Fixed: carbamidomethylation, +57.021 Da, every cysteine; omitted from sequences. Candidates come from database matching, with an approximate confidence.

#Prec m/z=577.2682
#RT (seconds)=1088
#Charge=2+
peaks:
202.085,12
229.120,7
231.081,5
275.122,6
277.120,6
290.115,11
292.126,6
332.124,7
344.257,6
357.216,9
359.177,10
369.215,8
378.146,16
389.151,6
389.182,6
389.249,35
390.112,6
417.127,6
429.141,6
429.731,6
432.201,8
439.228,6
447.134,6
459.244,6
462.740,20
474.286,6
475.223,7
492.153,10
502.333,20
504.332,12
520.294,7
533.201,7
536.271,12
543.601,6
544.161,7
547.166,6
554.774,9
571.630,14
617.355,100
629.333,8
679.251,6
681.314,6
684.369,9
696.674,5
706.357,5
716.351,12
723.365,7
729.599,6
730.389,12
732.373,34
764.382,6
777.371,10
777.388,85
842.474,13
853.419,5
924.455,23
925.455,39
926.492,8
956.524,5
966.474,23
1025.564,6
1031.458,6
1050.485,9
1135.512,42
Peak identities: {"617.355": "y(5)", "777.388": "y(6)", "389.249": "y(3)", "924.455": "y(7)", "502.333": "y(4)", "202.085": "a(2)"}
Suggested sequence: DNFCDLLTR [very high]
Modifications: only the fixed ones; Monoisotopic mass: 1152.5234 Da; Explained intensity: 33%; Bonds covered: 5 of 8; Order not fixed by the main ion series: D1-N2, L7-R9

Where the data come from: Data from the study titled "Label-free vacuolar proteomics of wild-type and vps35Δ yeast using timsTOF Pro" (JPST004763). Taxon: Saccharomyces cerevisiae. Protease for the digest: trypsin. Mass spectrometer used: timsTOF Pro.